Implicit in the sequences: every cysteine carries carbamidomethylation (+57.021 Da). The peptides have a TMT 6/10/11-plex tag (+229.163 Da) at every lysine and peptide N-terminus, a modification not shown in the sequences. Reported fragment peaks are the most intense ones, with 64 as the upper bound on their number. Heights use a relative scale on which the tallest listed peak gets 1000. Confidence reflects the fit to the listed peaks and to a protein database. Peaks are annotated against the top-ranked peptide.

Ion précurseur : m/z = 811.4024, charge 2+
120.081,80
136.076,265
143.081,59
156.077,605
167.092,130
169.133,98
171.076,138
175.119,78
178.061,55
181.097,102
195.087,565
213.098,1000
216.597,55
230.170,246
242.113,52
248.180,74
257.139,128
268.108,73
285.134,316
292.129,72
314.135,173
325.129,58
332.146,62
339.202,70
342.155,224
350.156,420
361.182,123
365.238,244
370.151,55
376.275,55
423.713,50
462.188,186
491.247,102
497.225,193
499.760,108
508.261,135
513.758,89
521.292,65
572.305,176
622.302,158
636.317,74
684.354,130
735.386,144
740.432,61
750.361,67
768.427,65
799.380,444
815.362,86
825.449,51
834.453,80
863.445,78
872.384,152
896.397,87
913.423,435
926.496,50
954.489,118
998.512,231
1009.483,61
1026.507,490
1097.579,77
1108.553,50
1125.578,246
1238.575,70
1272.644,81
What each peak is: 156.08 (y_1 +H), 213.10 (y_2 +G), 350.16 (y_3 +H), 497.23 (y_4 +F), 521.29 (b_2 +YQ), 684.35 (b_3 +Y), 799.38 (b_4 +D), 913.42 (b_5 +N), 1026.51 (b_6 +L), 1125.58 (b_7 +V), 1272.64 (b_8 +F), 195.09 (y_2-H2O), 332.15 (y_3-H2O), 896.40 (b_5-NH3), 1009.48 (b_6-NH3), 1108.55 (b_7-NH3), 365.24 (a_1), 998.51 (a_6), 1097.58 (a_7), 257.14 (internal FH-CO), 285.13 (internal FH), 292.13 (internal QY), 342.16 (internal FHG), 120.08 (imm F), 136.08 (imm Y), 230.17 (intact tag)
Putative IDs: {"YQYDNLVFHGH": "99%"}
Molecular formula: C73[13C]4H105N18[15N]O20
Calculated mass: 1620.7888 Da
Error: +0.9 ppm
Intensity explained: 66%
Cleavages seen: 9 of 10
Termini: one end was not made by the enzyme
Order taken from the database: Y1-Q2

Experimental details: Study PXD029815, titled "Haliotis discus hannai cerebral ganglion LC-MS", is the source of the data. The sample under study is from Haliotis discus hannai. For digestion, trypsin was used. The spectra come from LTQ FT, and fragmentation was by HCD.